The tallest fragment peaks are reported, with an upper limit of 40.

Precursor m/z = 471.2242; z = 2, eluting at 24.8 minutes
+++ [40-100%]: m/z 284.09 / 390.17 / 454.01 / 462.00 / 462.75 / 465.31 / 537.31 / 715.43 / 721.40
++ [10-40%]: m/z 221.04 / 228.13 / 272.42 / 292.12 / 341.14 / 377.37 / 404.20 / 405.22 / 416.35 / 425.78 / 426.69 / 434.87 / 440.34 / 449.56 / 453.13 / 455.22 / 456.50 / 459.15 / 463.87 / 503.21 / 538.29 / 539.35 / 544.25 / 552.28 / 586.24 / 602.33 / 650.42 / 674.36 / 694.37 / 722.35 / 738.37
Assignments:
ion	m/z
parent-H2O++	462.00
y7	721.40
y4	390.17
y5	537.31
b2	221.04
y6	650.42
b5	552.28
y7 iso1	722.35
b3	292.12
b7	738.37
y5 iso1	538.29
Candidate sequences:
1. GM(diox)ALFGEGK [0.85]
2. another sequence or form [0.15]
Molecular formula: C40H64N10O14S; Monoisotopic mass: 940.4324 Da; Precursor mass error: +1.5 ppm; Bond coverage: 5 of 8; Protein match: Apolipoprotein B-100 (APOB, P04114); Position in protein: 3006-3014; Precursor neutral mass: 940.434 Da; Order taken from the database: G1-M2, G6-E7, G8-K9

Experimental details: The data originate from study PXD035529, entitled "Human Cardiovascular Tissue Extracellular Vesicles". Conditions of this sample: organism: Homo sapiens; material: carotid artery tissue extracellular vesicles. The proteins underwent trypsin digestion. Setup: Orbitrap Fusion Lumos, CID. The fragment scans are low resolution (about ±0.5 m/z).